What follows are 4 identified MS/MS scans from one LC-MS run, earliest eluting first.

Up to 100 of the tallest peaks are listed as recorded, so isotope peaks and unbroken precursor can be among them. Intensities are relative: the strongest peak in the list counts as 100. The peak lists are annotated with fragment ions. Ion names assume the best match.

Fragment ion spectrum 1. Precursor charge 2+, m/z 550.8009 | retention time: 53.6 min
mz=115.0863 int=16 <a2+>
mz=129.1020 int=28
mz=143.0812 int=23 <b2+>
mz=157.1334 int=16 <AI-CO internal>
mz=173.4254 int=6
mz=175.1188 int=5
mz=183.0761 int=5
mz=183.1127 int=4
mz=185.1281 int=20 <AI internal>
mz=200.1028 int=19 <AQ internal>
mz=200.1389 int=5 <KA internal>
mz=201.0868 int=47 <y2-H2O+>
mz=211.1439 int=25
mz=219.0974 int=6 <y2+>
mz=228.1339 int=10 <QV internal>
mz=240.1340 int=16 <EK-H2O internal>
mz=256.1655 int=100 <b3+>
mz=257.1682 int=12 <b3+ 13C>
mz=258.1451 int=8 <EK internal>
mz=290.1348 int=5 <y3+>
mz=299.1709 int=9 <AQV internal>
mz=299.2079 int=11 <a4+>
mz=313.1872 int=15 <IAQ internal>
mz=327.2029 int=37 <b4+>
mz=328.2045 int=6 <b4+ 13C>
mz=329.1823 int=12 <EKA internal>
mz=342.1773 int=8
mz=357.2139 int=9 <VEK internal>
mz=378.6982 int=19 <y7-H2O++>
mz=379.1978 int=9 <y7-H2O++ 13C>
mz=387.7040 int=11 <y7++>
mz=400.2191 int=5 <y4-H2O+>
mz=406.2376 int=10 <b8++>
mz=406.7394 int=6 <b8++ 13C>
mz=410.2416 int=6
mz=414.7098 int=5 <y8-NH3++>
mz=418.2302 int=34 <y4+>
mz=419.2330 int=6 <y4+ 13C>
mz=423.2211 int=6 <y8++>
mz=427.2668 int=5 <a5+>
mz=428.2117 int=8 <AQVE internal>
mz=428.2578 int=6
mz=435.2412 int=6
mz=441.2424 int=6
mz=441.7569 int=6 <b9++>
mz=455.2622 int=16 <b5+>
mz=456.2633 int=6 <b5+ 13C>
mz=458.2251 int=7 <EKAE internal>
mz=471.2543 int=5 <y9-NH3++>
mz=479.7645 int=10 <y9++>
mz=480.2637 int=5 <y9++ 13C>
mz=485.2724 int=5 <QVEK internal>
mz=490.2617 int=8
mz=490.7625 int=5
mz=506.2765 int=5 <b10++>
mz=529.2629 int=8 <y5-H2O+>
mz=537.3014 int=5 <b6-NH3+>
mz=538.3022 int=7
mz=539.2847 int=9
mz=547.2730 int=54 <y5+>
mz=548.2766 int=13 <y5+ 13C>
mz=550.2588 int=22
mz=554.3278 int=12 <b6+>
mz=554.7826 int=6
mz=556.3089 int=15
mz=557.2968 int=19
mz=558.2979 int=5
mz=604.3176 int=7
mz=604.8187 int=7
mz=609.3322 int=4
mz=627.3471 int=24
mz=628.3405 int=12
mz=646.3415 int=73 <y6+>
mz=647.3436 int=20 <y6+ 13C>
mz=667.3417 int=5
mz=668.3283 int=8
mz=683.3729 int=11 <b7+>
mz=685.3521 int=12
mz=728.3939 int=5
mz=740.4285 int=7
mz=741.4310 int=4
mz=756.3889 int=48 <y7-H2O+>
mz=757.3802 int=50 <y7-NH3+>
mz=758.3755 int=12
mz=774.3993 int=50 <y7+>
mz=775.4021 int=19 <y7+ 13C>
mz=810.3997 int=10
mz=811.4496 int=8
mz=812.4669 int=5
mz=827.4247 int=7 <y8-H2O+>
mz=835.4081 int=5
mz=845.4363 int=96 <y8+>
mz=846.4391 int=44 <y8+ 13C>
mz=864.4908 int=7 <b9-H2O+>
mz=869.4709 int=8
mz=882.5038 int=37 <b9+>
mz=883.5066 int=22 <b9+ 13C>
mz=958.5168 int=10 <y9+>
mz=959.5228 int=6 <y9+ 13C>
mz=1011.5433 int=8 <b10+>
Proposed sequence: AAIAQVEKAEA
Match confidence: confident, 99%
Modifications: none | Chemical formula: C47H81N13O17 | Intensity explained: 78% | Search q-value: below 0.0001 | Neutral mass: 1099.587 Da

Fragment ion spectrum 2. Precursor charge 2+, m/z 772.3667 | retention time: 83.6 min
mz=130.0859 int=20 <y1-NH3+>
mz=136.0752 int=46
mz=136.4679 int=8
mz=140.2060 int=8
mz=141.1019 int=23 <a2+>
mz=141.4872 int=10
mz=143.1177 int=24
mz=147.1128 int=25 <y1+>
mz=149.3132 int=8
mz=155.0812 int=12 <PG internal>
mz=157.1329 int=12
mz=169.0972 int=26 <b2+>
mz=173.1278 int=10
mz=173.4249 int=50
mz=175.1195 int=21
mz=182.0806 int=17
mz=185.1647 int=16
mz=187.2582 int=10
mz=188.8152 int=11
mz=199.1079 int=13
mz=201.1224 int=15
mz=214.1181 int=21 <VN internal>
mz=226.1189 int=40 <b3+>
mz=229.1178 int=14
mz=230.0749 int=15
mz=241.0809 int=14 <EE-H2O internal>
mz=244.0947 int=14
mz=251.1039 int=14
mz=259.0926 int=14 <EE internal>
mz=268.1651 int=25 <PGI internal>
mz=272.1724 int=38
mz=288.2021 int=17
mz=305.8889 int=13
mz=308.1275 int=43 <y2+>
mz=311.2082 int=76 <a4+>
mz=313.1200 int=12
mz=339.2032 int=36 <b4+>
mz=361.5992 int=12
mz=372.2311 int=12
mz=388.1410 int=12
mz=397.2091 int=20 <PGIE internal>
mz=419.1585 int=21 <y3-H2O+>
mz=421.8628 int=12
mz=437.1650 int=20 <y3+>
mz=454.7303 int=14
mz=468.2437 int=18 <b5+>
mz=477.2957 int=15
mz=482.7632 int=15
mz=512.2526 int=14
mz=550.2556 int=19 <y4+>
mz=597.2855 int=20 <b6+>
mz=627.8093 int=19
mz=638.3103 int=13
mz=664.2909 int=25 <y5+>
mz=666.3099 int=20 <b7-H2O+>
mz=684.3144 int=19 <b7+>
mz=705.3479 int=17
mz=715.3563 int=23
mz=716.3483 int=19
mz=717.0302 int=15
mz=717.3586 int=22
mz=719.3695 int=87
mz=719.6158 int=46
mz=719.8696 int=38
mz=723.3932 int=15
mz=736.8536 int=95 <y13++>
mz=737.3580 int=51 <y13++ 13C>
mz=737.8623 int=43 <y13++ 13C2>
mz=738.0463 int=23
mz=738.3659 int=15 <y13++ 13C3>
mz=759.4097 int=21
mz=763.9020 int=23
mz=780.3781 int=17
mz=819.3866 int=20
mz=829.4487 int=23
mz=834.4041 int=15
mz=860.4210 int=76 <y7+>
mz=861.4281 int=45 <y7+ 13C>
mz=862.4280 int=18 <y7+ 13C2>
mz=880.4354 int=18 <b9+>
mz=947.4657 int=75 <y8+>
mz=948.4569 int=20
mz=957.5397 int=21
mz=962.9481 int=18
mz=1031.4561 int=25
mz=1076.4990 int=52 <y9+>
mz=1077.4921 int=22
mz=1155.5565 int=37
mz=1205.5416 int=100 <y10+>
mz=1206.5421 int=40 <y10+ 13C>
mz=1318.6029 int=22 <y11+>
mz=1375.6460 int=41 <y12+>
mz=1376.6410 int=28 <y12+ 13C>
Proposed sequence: APGIEESPVNIEC[+58.0055]K
Match confidence: probable, 90%
Neutral mass: 1542.719 Da

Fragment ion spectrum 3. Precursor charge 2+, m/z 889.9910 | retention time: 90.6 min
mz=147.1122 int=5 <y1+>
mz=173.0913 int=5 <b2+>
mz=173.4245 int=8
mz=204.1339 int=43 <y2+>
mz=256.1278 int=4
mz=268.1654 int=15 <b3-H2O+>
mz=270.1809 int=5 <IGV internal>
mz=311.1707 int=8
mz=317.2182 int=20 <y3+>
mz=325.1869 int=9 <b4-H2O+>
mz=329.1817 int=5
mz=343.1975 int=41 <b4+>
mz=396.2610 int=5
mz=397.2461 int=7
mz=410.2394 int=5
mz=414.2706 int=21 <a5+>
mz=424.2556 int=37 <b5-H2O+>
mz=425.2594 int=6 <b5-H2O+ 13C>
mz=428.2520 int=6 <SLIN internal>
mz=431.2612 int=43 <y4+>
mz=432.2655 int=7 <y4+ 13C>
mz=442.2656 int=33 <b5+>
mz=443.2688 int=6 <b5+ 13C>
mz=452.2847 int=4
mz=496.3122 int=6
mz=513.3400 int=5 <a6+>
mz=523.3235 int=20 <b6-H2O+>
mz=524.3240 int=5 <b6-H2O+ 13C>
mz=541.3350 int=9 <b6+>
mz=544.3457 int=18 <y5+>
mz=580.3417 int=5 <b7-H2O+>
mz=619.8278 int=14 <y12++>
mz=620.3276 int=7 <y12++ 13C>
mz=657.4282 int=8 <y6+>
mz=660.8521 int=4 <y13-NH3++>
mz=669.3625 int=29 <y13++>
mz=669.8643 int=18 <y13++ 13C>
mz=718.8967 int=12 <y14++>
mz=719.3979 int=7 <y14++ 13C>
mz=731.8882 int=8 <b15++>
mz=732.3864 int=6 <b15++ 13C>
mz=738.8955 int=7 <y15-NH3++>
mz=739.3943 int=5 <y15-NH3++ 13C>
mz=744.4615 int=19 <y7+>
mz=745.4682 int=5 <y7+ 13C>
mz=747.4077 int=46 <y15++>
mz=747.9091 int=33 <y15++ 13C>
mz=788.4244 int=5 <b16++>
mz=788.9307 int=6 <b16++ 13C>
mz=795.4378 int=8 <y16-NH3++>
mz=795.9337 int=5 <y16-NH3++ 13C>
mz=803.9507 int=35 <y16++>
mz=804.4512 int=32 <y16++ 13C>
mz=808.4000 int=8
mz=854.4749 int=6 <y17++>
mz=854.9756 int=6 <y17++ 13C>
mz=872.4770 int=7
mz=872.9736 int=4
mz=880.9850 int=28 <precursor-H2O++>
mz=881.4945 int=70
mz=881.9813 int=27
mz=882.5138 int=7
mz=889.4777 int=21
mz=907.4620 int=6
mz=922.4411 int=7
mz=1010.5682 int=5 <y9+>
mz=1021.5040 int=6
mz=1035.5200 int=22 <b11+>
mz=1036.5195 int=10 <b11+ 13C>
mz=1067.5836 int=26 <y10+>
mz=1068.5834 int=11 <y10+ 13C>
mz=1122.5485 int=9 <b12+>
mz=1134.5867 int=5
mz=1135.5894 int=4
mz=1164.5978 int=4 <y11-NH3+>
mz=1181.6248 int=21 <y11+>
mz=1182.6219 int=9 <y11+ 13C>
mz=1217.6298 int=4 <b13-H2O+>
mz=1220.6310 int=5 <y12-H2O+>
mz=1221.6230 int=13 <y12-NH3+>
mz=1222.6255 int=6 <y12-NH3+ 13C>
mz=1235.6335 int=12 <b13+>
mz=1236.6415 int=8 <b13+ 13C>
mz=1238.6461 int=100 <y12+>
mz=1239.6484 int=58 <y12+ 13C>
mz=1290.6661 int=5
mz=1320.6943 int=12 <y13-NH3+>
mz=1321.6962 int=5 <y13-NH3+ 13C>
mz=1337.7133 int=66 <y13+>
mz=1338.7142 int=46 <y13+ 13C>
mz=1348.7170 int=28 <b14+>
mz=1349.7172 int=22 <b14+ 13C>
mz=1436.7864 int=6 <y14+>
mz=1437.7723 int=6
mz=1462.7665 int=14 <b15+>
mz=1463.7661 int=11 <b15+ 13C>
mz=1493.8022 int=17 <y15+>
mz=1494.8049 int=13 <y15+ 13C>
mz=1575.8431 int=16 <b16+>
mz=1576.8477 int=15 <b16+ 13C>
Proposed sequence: ATIGVVGNGEHSLINIGK
Match confidence: confident, 99%
Modifications: none | Chemical formula: C77H131N23O25 | Intensity explained: 85% | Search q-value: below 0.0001 | Neutral mass: 1777.967 Da

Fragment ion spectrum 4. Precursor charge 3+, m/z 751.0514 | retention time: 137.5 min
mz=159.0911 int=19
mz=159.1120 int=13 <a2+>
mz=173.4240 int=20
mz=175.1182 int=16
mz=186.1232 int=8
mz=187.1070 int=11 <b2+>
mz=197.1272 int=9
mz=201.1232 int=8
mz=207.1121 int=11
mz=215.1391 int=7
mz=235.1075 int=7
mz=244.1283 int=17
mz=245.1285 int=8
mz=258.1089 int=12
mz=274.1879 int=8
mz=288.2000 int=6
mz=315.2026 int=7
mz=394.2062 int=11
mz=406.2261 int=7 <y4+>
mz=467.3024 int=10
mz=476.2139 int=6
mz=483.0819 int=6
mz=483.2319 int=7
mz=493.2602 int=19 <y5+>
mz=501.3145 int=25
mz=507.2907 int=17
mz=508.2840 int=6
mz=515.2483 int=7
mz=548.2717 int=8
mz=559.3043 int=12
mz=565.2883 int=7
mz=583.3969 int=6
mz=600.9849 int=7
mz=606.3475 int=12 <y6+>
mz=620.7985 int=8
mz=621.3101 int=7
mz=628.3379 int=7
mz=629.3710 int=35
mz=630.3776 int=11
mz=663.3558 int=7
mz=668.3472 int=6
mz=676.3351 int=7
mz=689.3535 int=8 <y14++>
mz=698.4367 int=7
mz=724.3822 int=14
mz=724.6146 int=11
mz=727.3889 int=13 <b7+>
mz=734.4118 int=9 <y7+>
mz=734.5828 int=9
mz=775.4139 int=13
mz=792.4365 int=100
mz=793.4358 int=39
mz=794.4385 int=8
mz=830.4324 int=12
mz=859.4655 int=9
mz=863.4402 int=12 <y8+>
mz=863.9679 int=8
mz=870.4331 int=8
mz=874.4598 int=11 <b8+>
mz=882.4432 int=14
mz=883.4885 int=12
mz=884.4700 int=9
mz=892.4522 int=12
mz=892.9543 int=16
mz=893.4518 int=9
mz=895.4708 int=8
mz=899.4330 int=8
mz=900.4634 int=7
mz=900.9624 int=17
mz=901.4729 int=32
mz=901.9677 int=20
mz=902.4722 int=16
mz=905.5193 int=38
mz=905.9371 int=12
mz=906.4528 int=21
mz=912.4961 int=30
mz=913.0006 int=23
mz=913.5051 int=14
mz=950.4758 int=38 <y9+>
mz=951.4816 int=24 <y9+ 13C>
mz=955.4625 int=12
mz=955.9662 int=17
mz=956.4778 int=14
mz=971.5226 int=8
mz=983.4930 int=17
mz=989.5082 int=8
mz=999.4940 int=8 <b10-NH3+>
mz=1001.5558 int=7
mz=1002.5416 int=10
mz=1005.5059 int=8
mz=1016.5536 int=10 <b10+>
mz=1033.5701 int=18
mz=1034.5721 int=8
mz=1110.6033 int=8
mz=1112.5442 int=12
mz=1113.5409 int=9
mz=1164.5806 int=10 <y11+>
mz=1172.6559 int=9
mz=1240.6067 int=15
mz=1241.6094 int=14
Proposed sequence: VSNAELIFAAADVSEQISTASK
Match confidence: probable, 90%
Modifications: none | Chemical formula: C97H159N25O36 | Intensity explained: 15% | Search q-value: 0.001 | Neutral mass: 2250.132 Da

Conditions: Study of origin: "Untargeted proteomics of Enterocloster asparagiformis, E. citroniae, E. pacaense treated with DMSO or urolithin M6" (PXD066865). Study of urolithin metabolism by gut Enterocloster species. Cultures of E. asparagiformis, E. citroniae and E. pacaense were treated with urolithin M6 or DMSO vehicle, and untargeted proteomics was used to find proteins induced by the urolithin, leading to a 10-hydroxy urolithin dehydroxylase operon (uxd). Digest: trypsin. Instrument = Orbitrap Fusion.